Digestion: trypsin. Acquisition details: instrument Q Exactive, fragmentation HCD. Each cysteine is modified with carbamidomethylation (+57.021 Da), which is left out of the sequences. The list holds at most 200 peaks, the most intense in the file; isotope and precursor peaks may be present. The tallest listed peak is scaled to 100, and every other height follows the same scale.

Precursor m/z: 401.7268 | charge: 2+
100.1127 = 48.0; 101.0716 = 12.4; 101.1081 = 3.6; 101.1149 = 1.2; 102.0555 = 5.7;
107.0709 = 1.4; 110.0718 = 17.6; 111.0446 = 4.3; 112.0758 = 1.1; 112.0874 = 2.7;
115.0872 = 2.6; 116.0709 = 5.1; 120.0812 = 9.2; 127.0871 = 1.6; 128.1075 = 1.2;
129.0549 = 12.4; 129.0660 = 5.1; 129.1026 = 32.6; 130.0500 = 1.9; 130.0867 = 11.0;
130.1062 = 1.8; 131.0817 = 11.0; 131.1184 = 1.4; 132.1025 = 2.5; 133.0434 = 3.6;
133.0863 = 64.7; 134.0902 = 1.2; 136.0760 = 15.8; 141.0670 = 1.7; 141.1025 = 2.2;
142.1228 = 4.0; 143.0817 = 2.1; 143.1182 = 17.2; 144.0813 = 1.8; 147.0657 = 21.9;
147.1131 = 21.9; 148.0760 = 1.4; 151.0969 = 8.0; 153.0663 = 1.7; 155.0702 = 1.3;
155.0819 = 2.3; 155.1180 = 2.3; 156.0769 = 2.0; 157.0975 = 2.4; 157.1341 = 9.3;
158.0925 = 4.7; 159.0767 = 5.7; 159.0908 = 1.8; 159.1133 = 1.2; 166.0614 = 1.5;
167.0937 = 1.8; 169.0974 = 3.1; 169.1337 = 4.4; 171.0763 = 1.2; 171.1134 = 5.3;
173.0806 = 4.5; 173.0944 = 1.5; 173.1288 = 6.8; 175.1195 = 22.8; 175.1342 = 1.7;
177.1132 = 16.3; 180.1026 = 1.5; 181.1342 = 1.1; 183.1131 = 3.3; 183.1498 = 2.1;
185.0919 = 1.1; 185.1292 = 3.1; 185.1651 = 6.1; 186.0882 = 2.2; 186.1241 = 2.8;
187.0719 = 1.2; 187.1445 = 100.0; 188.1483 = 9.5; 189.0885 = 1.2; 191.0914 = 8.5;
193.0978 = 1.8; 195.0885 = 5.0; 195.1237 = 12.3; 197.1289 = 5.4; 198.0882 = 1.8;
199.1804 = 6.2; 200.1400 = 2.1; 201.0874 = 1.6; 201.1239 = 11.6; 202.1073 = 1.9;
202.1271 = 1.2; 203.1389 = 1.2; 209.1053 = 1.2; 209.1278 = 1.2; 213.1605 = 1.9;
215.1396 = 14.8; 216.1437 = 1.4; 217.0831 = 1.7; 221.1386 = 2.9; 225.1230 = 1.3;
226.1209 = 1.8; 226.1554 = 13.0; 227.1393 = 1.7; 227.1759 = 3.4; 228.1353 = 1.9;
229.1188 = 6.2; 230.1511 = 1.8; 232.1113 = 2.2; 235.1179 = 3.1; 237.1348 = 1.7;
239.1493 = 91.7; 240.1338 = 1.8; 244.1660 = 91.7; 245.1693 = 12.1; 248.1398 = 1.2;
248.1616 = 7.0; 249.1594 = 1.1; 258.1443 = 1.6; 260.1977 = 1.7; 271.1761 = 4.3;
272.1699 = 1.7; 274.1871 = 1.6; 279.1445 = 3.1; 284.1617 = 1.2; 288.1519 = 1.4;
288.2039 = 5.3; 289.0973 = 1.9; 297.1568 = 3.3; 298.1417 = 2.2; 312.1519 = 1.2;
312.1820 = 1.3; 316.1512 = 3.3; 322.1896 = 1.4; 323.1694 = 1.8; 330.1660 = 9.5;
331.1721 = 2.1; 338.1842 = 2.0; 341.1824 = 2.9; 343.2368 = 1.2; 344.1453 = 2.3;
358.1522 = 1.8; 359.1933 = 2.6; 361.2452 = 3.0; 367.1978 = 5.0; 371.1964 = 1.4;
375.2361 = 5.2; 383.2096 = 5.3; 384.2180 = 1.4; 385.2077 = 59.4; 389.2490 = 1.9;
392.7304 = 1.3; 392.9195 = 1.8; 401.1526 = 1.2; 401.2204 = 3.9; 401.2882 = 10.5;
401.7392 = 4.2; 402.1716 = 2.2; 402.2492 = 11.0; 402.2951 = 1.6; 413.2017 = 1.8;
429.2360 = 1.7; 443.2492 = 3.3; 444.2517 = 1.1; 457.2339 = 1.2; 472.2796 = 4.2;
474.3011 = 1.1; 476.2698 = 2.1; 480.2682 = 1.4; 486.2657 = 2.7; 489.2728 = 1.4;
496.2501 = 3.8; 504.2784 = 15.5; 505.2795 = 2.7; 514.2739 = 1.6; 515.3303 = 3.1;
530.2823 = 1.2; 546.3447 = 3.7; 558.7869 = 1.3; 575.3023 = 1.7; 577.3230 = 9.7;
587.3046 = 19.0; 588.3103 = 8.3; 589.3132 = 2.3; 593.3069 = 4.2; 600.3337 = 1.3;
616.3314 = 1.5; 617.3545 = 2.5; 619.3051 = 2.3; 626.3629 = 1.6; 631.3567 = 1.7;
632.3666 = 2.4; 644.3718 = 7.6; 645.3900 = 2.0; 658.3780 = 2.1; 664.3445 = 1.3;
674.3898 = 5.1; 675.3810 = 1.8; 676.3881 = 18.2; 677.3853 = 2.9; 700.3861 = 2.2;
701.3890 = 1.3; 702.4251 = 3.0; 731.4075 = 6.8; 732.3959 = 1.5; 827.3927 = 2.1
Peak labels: 175.1195 = y(1) +R | 288.2039 = y(2) +L | 375.2361 = y(3) +S | 504.2784 = y(4) +E | 674.3898 = y(6) +GI | 731.4075 = y(7) +G | 129.0660 = b(2) +AG | 186.0882 = b(3) +G | 271.1761 = y(2)-NH3 | 486.2657 = y(4)-H2O | 600.3337 = y(5)-NH3 | 101.0716 = a(2) | 158.0925 = a(3) | 102.0555 = imm. E | 112.0874 = imm. R-NH3 | 505.2795 = y(4) M+1
Sequence: AGGIESLR
Match confidence: highly likely, 90%
Modifications: none | Theoretical neutral mass: 801.4345 Da | Error: +5.7 ppm | Explained intensity: 8% | Bonds covered: 7 of 7 | Stretches of unproven order: none